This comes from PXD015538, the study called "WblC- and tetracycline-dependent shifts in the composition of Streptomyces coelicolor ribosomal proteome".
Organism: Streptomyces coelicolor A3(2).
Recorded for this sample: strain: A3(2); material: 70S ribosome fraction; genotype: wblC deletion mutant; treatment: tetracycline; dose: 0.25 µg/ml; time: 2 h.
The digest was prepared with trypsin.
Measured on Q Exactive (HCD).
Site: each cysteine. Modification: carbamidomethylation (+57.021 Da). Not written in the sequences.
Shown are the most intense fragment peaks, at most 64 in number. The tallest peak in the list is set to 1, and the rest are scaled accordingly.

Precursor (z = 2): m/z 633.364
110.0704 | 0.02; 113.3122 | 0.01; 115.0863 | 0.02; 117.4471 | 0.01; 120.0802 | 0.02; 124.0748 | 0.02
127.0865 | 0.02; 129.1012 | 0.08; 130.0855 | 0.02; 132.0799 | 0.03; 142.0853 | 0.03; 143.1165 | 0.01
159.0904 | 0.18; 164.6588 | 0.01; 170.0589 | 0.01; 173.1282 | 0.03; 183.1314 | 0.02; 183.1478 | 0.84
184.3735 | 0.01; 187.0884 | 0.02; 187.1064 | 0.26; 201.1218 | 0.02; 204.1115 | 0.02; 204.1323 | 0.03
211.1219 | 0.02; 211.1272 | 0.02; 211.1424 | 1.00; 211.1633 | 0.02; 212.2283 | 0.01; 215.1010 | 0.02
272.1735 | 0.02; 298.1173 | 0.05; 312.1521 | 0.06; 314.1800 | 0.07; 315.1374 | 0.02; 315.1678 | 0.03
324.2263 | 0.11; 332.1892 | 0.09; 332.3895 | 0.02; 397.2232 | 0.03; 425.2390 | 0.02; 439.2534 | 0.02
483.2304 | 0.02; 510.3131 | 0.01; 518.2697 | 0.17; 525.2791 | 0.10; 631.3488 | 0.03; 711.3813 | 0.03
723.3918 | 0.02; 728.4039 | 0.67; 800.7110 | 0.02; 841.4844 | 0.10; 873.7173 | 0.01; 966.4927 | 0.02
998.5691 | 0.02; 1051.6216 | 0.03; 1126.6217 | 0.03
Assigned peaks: 204.13 is y2 +GK, 332.19 is y3 +Q, 518.27 is y4 +W, 631.35 is y5 +L, 728.40 is y6 +P, 841.48 is y7 +I, 1051.62 is y9 +PL, 215.10 is b2 +DV, 312.15 is b3 +P, 425.24 is b4 +L, 129.10 is y1-H2O, 130.09 is y1-NH3, 314.18 is y3-H2O, 315.17 is y3-NH3, 711.38 is y6-NH3, 187.11 is a2, 324.23 is int(PLI), 397.22 is int(PLW), 525.28 is int(PLWQ), 159.09 is W immonium
Peptide: DVPLIPLWQGK
Confidence: 0.99
Could also be: none found
Chemical formula: C61H96N14O15
Theoretical neutral mass: 1264.7180 Da
Source protein: Lipoprotein oligopeptide binding protein (SCO1655, Q9RJ53)
Residues: 491-501
Species: Streptomyces coelicolor
Stretches of unproven order: D1-V2, G10-K11